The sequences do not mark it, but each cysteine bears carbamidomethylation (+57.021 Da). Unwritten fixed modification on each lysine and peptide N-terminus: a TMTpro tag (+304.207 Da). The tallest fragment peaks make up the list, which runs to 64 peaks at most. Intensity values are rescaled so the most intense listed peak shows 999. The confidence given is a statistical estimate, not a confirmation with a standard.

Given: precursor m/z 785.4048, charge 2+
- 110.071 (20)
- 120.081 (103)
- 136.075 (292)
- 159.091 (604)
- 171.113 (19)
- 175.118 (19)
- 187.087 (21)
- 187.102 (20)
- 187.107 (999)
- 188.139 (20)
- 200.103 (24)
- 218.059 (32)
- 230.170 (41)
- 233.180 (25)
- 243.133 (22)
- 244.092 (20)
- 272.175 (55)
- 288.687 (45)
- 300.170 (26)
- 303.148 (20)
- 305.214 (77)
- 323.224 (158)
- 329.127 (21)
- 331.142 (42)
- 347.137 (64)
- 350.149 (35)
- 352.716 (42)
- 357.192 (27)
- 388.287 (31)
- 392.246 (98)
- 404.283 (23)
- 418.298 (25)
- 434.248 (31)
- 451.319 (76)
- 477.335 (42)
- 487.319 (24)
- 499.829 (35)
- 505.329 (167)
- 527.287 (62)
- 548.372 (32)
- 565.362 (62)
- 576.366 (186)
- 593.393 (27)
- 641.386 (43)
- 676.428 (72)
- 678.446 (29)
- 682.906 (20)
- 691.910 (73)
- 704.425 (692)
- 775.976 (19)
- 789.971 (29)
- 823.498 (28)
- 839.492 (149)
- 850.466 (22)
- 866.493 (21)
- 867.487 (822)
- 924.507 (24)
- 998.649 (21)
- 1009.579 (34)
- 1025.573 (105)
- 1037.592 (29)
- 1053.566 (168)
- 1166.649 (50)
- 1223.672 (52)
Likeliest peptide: SIAQYWLGCPA (prob. 0.99)
Mods: only the fixed ones
Formula: C66[13C]7H109N15[15N]2O19S
Share of listed intensity explained: 79%
Backbone bonds with an ion: 9 of 10
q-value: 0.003
Termini: one end was not made by the enzyme
Fragment assignments: imm(Y) at 136.075 | imm(W) at 159.091 | LG internal at 171.113 | y2 at 187.107 | AQ internal at 200.103 | GC internal at 218.059 | WL-CO internal at 272.175 | WL internal at 300.170 | tag ion at 305.214 | y3-H2O at 329.127 | LGC internal at 331.142 | y3 at 347.137 | YW internal at 350.149 | WLG internal at 357.192 | b1 at 392.246 | a2 at 477.335 | b2-H2O at 487.319 | b2 at 505.329 | a3 at 548.372 | b3 at 576.366 | a4 at 676.428 | b4 at 704.425 | a5 at 839.492 | b5-NH3 at 850.466 | b5 at 867.487 | a6 at 1025.573 | b6 at 1053.566 | b7 at 1166.649 | b8 at 1223.672

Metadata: The sample was obtained from Homo sapiens. For digestion, trypsin was used. Acquisition: HCD on Orbitrap Exploris 480.